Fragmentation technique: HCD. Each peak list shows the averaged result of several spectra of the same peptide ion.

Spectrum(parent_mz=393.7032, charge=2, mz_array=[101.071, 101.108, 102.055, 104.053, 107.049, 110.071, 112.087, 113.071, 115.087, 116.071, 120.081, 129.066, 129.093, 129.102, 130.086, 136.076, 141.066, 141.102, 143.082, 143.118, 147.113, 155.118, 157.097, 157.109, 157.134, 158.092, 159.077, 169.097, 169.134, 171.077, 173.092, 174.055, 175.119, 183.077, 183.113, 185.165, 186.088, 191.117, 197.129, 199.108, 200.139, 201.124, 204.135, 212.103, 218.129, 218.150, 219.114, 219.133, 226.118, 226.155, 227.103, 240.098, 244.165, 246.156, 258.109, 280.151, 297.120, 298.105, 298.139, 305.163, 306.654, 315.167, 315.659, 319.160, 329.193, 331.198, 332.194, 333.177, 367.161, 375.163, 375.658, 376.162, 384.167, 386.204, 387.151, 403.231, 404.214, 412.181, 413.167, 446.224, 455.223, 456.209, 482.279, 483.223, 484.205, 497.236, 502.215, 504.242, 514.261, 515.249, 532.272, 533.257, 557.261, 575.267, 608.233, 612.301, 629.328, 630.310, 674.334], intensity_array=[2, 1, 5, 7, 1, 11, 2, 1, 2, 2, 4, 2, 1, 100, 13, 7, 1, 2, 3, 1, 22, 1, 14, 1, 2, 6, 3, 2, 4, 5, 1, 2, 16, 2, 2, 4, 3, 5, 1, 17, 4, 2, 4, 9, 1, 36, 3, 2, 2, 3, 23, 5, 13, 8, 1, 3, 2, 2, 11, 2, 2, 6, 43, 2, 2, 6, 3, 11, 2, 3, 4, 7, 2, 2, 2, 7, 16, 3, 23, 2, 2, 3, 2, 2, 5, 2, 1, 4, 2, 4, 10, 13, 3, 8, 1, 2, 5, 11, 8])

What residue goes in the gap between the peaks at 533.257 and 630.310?
Gap of 97.053 observed, consistent with residue mass 97.053 for proline (P).

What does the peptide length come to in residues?
Peptide length = 8 residues.

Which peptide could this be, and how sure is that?
1. GVPEAN(deam)AK: 99%

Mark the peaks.
147.11 = y(1), 218.15 = y(2), 333.18 = y(3), 404.21 = y(4), 533.26 = y(5), 630.31 = y(6), 315.66 = y(6)++, 157.10 = b(2), 130.09 = y(1)-NH3, 200.14 = y(2)-H2O, 201.12 = y(2)-NH3, 315.17 = y(3)-H2O, 386.20 = y(4)-H2O, 515.25 = y(5)-H2O, 612.30 = y(6)-H2O, 306.65 = y(6)-H2O++, 129.10 = a(2), 226.16 = a(3), 169.13 = internal VP-CO, 197.13 = internal VP, 199.11 = internal PE-CO, 227.10 = internal PE, 258.11 = internal AN(deam)A, 298.14 = internal PEA, 387.15 = internal EAN(deam)A, 413.17 = internal PEAN(deam), 484.21 = internal PEAN(deam)A, 101.11 = imm. K, 102.06 = imm. E

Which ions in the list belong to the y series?
y1, y2, y3, y4, y5 and y6.

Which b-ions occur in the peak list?
b2.

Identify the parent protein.
D-3-phosphoglycerate dehydrogenase (serA, P0A9T0), residues 126 to 133.